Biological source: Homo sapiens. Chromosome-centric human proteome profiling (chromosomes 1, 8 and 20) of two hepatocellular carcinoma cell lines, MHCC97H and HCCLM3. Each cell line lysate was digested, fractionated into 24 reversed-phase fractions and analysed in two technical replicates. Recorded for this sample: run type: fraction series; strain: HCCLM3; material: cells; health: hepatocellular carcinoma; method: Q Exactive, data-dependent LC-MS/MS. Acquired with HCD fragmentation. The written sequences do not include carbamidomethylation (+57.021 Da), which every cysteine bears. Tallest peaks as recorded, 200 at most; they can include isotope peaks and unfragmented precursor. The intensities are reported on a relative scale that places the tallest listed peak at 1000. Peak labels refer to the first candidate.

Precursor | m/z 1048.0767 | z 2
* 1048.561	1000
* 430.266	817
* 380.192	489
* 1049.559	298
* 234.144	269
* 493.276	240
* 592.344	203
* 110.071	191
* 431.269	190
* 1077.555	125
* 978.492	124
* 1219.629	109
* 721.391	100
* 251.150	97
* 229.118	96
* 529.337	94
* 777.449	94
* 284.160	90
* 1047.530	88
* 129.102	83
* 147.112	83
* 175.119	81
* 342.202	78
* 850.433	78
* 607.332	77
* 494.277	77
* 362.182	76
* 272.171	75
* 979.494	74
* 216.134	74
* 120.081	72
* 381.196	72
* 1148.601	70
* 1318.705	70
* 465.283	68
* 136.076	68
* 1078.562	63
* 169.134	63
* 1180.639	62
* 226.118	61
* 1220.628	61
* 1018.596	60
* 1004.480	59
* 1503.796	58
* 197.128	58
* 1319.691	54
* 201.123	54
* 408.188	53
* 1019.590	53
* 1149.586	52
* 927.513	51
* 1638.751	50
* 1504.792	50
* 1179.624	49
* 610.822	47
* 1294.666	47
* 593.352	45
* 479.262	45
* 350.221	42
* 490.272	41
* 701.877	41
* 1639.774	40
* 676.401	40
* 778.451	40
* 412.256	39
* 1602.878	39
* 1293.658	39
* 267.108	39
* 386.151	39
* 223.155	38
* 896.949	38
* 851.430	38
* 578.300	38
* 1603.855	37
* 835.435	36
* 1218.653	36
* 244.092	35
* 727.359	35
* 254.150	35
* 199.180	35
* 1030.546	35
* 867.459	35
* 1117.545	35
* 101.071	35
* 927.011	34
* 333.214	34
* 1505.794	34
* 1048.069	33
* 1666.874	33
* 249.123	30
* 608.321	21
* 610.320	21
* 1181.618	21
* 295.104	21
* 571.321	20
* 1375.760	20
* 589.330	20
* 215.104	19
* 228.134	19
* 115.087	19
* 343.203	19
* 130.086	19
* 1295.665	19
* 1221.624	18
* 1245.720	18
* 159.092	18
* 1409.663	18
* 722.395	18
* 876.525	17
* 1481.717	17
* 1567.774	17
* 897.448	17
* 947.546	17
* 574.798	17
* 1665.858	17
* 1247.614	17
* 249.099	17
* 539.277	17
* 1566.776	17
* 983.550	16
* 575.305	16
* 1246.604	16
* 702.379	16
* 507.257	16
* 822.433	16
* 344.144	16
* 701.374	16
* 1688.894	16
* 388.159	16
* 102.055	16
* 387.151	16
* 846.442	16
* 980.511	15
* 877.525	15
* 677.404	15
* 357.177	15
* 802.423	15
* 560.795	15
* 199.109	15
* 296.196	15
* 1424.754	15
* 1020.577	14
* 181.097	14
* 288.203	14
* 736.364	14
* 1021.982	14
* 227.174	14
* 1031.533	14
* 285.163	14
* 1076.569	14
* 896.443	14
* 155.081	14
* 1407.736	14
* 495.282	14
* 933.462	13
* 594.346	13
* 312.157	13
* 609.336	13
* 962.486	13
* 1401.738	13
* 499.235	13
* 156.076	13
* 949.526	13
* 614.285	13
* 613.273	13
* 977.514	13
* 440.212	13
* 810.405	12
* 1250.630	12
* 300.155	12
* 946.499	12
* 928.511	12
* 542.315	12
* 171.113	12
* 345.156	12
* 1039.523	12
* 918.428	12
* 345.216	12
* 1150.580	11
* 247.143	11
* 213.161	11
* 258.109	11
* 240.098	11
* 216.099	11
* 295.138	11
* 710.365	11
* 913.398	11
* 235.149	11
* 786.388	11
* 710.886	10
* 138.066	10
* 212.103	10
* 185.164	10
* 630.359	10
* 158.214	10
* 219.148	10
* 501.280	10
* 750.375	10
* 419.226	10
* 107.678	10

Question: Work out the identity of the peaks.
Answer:
101.071 immonium Q
102.055 immonium E
110.071 immonium H
120.081 immonium F
129.102 y1-H2O
130.086 y1-NH3
147.112 y1
169.134 int. VP-CO
171.113 int. VA
185.164 int. LV-CO
197.128 int. VP
201.123 int. VT
213.161 int. LV
216.134 y2-H2O
219.148 int. FV-CO
223.155 int. HL-CO
228.134 int. QV
229.118 int. VE
234.144 y2
235.149 y2 iso1
240.098 int. EQ-H2O
247.143 int. FV
249.099 int. EH-H2O
249.123 int. TF
251.150 int. HL
258.109 int. EQ
267.108 int. EH
284.160 int. PVS
285.163 int. PVS iso1
296.196 int. VPV
333.214 y3
342.202 int. LVE
343.203 int. LVE iso1
350.221 int. HLV
357.177 int. EQV
362.182 b3-H2O
380.192 b3
381.196 b3 iso1
387.151 int. EEQ
412.256 y4-H2O
419.226 int. AVTF
430.266 y4
431.269 y4 iso1
465.283 y9-H2O^2
479.262 int. EHLV
493.276 b4
494.277 b4 iso1
495.282 b4 iso2
501.280 y10-NH3^2
529.337 y5
539.277 b9^2
574.798 b10^2
592.344 b5
593.352 b5 iso1
610.320 b11^2
676.401 y6
677.404 y6 iso1
701.374 b13-H2O^2
701.877 b13-NH3^2
702.379 b13-NH3^2 iso1
710.365 b13^2
721.391 b6
722.395 b6 iso1
777.449 y7
778.451 y7 iso1
822.433 a7
850.433 b7
851.430 b7 iso1
876.525 y8
877.525 y8 iso1
927.011 y17^2
927.513 y17^2 iso1
947.546 y9
978.492 b8
979.494 b8 iso1
1018.596 y10
1048.069 precursor^2
1049.559 a9
1077.555 b9
1078.562 b9 iso1
1148.601 b10
1219.629 b11
1220.628 b11 iso1
1221.624 b11 iso2
1245.720 y12
1318.705 b12
1401.738 b13-H2O
1503.796 y14
1504.792 y14 iso1
1505.794 y14 iso2
1602.878 y15
1665.858 b15
1666.874 b15 iso1

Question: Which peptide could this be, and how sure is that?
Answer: {"LEHLVEEQVAAVTFVPVSK": "99%"}

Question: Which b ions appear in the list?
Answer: b3, b4, b5, b6, b7, b8, b9, b10, b11, b12, b13 and b15.

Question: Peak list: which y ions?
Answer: y1, y2, y3, y4, y5, y6, y7, y8, y9, y10, y12, y14, y15 and y17.

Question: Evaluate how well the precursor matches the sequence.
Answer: The calculated m/z comes out at 1048.0753, for an error of +1.3 ppm.

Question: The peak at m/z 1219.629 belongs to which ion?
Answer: m/z 1219.629 is assigned as b11, that is, the first 11 residues (LEHLVEEQVAA), charge 1+.